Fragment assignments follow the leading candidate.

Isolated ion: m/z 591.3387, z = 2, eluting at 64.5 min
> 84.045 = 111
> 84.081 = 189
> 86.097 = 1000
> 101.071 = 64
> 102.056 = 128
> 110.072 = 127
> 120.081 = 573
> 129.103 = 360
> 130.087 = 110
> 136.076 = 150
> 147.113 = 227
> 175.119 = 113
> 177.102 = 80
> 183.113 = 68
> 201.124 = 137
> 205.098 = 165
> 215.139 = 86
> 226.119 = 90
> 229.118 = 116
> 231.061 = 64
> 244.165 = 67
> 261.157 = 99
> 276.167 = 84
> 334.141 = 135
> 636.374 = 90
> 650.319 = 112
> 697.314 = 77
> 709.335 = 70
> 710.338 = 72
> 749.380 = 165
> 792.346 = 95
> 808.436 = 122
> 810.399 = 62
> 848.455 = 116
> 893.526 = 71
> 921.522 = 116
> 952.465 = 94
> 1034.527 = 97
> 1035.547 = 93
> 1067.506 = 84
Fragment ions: 147.113 y1+ +K; 244.165 y4++ +ILN; 261.157 b2+ +FL; 808.436 b6+; 921.522 b7+ +L; 1035.547 b8+ +N; 129.103 y1-H2O+; 130.087 y1-NH3+; 893.526 a7+; 84.081 immonium K-NH3; 86.097 immonium L/I; 120.081 immonium F; 136.076 immonium Y
Best hit: FLRDYILNK
Estimated confidence: 98%
Formula: C56H88N14O14 | Calculated mass: 1180.6604 Da | Error: +2.0 ppm | Bonds covered: 5 of 8 | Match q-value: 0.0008 | Precursor neutral mass: 1180.663 Da | Order taken from the database: F1-L2, R3-Y5

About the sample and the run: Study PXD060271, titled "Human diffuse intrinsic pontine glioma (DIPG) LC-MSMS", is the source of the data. Derived from Homo sapiens. Proteins were subjected to digestion with trypsin. Peptides were fragmented with HCD and the spectra were recorded on Q Exactive HF.